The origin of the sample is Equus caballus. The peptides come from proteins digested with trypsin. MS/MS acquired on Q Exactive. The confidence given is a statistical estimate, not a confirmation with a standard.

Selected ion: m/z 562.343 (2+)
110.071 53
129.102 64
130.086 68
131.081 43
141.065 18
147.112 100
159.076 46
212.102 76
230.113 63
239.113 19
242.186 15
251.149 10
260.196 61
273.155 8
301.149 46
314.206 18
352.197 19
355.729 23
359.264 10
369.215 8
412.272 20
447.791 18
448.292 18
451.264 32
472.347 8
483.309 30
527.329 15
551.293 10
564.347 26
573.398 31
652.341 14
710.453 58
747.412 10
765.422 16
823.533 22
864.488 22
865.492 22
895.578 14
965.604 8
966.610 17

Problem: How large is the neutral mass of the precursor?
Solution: Result 1122.671 Da; calc: (m/z − 1.00728) × 2.

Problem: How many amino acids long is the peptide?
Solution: 11 residues in total.

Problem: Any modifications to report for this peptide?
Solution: None.

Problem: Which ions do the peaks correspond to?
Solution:
110.071 immonium H
129.102 y1-H2O
130.086 y1-NH3
131.081 a2
141.065 b2-H2O
147.112 y1
159.076 b2
212.102 b3-H2O
230.113 b3
239.113 int. HT
242.186 y2-H2O
251.149 int. LH
260.196 y2
273.155 a4
301.149 b4
314.206 int. TLV
352.197 int. LHT
355.729 y6²⁺
359.264 y3
412.272 y7²⁺
447.791 y8²⁺
448.292 y8²⁺ M+1
451.264 int. HTLV
472.347 y4
483.309 y9²⁺
551.293 b6
573.398 y5
652.341 b7
710.453 y6
747.412 b8-H2O
765.422 b8
823.533 y7
864.488 b9
865.492 b9 M+1
965.604 y9

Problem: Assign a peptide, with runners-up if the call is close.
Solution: ASAALHTLVLK (prob. 90%)

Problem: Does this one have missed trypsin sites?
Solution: The peptide contains none.